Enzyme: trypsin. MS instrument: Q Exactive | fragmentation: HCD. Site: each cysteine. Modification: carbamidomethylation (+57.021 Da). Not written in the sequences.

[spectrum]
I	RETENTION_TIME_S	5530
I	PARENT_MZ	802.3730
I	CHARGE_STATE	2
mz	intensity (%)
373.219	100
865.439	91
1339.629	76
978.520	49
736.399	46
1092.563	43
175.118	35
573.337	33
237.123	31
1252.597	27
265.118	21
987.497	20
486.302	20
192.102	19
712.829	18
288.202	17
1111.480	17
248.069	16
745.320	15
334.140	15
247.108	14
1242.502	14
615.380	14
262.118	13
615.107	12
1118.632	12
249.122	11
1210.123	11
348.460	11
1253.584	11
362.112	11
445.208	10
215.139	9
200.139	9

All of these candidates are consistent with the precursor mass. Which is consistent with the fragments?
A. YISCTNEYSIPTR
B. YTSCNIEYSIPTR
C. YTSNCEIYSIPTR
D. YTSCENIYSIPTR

Selected: B, YTSCNIEYSIPTR. Counting the matched b and y ions gives 6 for A, 11 for B, 9 for C and 9 for D.

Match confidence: very strong
Ion assignments: {"175.118": "y1", "237.123": "a2", "247.108": "b2-18", "248.069": "int SC", "265.118": "b2", "334.140": "b3-18", "362.112": "int SCN", "373.219": "y3", "486.302": "y4", "573.337": "y5", "736.399": "y6", "865.439": "y7", "978.520": "y8", "1092.563": "y9", "1252.597": "y10", "1339.629": "y11"}